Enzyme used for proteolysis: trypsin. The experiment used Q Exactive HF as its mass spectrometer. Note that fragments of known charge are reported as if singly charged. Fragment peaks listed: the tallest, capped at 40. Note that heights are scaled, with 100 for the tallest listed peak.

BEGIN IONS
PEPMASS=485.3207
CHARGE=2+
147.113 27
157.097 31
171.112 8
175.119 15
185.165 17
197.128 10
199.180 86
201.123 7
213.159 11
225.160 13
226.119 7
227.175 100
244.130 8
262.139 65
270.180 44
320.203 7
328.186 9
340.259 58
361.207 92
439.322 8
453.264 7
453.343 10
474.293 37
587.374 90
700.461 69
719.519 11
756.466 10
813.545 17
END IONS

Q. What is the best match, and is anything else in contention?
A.
* GVILLIVDK (0.99)

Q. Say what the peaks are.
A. 147.11 y1, 157.10 b2, 185.17 internal-VI-CO, 199.18 internal-IL-CO, 213.16 internal-VI, 227.18 internal-IL, 244.13 y2-H2O, 262.14 y2, 270.18 b3, 328.19 internal-IVD, 340.26 internal-ILL, 361.21 y3, 453.34 internal-ILLI, 474.29 y4, 587.37 y5, 700.46 y6, 813.55 y7

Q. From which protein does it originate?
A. Eukaryotic translation initiation factor 4 gamma 2 (EIF4G2, P78344), residues 113 to 121.

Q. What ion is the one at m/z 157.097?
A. The ion observed at m/z 157.097 is b2. It represents the first 2 residues (GV), charge 1+.

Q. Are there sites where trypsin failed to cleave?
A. None were missed.

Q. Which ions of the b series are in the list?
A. b2 and b3.